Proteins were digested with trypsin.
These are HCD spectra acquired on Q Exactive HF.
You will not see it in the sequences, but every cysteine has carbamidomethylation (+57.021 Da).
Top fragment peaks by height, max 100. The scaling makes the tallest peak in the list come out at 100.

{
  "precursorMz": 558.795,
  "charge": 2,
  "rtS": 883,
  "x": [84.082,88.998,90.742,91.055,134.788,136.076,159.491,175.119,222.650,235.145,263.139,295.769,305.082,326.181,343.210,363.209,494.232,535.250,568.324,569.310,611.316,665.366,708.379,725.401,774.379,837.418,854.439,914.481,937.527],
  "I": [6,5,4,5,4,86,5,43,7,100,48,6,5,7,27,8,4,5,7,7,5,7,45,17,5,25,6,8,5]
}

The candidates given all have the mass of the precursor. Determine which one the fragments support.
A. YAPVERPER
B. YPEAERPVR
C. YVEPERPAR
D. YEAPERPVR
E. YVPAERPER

C, peptide YVEPERPAR.

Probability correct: 0.98
Ions assigned: [(175.119, "y1 +R"), (343.210, "y3 +PA"), (725.401, "y6 +PER"), (363.209, "y6 2+"), (854.439, "y7 +E"), (263.139, "b2 +YV"), (774.379, "b6"), (326.181, "y3-NH3"), (611.316, "y5-NH3"), (708.379, "y6-NH3"), (837.418, "y7-NH3"), (235.145, "a2"), (136.076, "immonium Y")]